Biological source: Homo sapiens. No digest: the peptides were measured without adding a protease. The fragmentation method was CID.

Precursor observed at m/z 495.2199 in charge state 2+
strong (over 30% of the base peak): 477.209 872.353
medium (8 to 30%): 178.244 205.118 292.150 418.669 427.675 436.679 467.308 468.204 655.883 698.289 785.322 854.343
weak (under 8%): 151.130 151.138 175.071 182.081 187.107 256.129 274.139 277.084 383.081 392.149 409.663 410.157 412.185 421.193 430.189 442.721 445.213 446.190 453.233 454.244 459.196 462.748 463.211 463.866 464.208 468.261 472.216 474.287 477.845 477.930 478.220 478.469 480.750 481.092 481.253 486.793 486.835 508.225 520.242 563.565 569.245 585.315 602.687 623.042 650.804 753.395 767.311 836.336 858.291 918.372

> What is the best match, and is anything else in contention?
GHWTSESSV
Posterior probability: 0.99

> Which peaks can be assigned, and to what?
872.35 [b8] | 698.29 [b6] | 785.32 [b7] | 427.68 [b8-H2O 2+] | 436.68 [b8 2+] | 854.34 [b8-H2O] | 292.15 [y3] | 205.12 [y2] | 767.31 [b7-H2O] | 421.19 [y4] | 569.25 [b5] | 274.14 [y3-H2O] | 508.23 [y5] | 187.11 [y2-H2O] | 464.21 [b4-H2O]

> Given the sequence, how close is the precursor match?
Theory gives m/z 495.2198; the error is then +0.2 ppm.

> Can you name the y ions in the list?
y2, y3, y4 and y5.

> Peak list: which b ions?
b5, b6, b7 and b8.